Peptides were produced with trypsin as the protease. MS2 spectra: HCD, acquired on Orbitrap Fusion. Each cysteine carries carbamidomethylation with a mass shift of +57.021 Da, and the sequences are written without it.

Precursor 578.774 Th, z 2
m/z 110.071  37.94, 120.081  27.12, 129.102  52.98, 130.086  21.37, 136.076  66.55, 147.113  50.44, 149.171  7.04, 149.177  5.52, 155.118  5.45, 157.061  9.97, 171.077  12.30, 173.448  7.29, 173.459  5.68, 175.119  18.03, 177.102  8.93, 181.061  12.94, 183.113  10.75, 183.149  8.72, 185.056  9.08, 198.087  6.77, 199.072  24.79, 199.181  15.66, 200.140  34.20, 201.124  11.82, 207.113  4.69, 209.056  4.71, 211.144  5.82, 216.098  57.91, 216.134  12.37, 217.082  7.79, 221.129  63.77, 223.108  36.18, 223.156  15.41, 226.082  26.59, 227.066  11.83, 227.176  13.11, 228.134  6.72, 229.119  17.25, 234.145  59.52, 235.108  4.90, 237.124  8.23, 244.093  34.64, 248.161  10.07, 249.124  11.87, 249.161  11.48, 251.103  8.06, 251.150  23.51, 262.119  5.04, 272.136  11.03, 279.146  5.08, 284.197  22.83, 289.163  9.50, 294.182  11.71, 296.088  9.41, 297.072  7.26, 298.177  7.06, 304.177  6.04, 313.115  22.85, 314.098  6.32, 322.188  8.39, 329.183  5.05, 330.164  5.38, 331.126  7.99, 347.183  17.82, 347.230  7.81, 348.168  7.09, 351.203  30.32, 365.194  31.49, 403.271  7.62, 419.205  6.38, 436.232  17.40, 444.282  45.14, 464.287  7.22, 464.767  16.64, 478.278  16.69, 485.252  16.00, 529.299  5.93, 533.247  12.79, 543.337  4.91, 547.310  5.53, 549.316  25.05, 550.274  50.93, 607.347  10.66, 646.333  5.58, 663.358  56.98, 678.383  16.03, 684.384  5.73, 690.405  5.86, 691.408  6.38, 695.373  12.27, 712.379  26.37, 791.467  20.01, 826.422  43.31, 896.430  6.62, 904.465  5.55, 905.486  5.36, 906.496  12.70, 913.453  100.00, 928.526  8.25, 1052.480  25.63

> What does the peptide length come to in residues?
A total of 9 residues.

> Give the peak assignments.
175.12 (y1); 289.16 (y2); 436.23 (y3); 550.27 (y4); 663.36 (y5); 826.42 (y6); 913.45 (y7); 244.09 (b2); 331.13 (b3); 272.14 (y2-NH3); 419.21 (y3-NH3); 533.25 (y4-NH3); 646.33 (y5-NH3); 896.43 (y7-NH3); 226.08 (b2-H2O); 227.07 (b2-NH3); 313.12 (b3-H2O); 314.10 (b3-NH3); 216.10 (a2); 120.08 (imm(F)); 136.08 (imm(Y))

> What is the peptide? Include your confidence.
NESYLNFNR
Match confidence: very strong
Runners-up: n/a
Looks chimeric with: NIHLAYPISK, 2+, precursor 578.33. Ions: 147.11 (y1); 228.13 (b2); 234.15 (y2); 347.23 (y3); 365.19 (b3); 444.28 (y4); 478.28 (b4); 549.32 (b5); 607.35 (y5); 678.38 (y6); 712.38 (b6); 791.47 (y7); 928.53 (y8)